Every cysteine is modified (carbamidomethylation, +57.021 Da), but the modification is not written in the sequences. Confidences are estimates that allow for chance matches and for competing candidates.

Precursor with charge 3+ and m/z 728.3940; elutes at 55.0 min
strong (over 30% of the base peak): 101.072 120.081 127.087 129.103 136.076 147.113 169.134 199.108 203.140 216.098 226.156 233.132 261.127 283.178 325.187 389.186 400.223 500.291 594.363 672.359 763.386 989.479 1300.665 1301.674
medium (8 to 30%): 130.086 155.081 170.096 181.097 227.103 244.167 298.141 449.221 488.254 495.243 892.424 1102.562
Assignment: M[Oxidation]LQVLGPKPTLPEATEDTVK [90%]
Chemical formula: C96H163N23O32S; Calculated monoisotopic mass: 2182.1555 Da; Precursor mass error: +2.1 ppm; Cleavages seen: 9 of 19; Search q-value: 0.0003; Protein: Gelsolin (GSN, Q28372); Species: Equus caballus; Observed mass: 2182.160 Da
Assignments:
* 101.072 = imm Q
* 129.103 = y_1-H2O
* 130.086 = y_1-NH3
* 147.113 = y_1
* 233.132 = a_2
* 261.127 = b_2
* 283.178 = internal GPK
* 298.141 = internal PEA
* 325.187 = b_3-CH4SO
* 389.186 = b_3
* 488.254 = b_4
* 495.243 = y_9++
* 594.363 = b_6-CH4SO
* 763.386 = y_7
* 892.424 = y_8
* 989.479 = y_9
* 1102.562 = y_10
* 1300.665 = y_12
* 1301.674 = y_12 M+1

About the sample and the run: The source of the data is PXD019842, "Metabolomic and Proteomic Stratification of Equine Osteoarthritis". Sample organism: Equus caballus. Sample details: material: synovial fluid; extract: ProteoMiner depleted. Digest: trypsin. Recorded on Q Exactive.